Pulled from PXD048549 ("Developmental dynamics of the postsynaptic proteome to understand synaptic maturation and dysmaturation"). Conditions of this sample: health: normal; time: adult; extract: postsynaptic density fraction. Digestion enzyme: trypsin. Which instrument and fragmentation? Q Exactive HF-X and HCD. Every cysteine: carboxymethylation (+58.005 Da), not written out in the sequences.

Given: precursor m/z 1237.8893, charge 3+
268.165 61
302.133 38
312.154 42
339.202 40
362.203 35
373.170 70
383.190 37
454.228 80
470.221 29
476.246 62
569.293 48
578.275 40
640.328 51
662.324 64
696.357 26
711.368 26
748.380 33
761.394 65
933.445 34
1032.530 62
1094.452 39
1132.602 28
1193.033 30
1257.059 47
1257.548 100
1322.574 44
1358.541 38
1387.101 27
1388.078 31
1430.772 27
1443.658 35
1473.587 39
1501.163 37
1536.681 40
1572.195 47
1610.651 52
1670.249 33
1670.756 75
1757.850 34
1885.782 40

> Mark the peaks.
{"362.20": "y3+", "476.25": "y4+", "662.32": "y5+", "761.39": "y6+", "933.45": "y8+", "1094.45": "y9+", "1473.59": "y12+", "1610.65": "y13+", "1885.78": "y15+", "1193.03": "y20++", "1257.06": "y22++", "1322.57": "y23++", "1387.10": "y24++", "1443.66": "y25++", "1501.16": "y26++", "1536.68": "y27++", "1572.20": "y28++", "1670.25": "y30++", "373.17": "b4+", "470.22": "b5+", "569.29": "b6+", "640.33": "b7+", "711.37": "b8+", "268.17": "internal PVA", "302.13": "internal SVD", "312.15": "internal VDP", "339.20": "internal PVAA", "383.19": "internal DPVA", "454.23": "internal PVAAD", "1670.76": "y30++ 13C"}

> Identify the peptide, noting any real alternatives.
{"ASVDPVAADLEMGAGLTDIFQHDTYCGDVWNTNK": 0.99}